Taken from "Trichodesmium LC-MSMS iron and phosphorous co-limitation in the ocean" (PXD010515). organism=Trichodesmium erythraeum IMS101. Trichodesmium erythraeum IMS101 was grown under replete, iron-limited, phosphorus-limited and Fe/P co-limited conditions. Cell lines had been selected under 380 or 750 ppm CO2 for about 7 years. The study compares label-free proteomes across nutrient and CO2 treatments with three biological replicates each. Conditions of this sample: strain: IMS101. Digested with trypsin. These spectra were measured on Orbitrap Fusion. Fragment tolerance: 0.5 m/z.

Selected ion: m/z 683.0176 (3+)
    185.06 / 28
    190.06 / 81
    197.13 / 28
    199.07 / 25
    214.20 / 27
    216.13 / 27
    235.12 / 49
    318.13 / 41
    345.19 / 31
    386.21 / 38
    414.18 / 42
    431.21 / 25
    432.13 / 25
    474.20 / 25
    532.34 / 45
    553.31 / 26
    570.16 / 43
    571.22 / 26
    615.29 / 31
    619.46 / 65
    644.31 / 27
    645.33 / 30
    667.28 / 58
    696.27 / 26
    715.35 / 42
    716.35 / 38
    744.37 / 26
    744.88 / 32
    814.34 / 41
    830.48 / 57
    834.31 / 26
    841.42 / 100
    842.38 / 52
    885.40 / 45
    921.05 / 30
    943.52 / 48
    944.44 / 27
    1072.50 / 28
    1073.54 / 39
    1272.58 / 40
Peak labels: 190.06 is b1, 216.13 is b3 2+, 318.13 is b2, 345.19 is y3, 414.18 is b3-NH3, 431.21 is b3, 667.28 is b11 2+, 715.35 is y6, 744.88 is y13 2+, 830.48 is y7, 834.31 is a7, 943.52 is y8, 944.44 is y8 isotope, 1072.50 is y9, 1272.58 is y11
Proposed peptide: (ac)-M(ox)QLESQSLELDTLRPTK - 99%
Elemental formula: C86H147N23O32S
Precursor error: +0.3 ppm
Bonds covered: 10 of 16
From protein: Cyanophycinase (Tery_1964, Q113V8)
Residues: 1-17
Species: Trichodesmium erythraeum
Precursor neutral mass: 2046.031 Da
Residues the ladder does not order: S5-Q6, S7-L8, T12-R14, P15-K17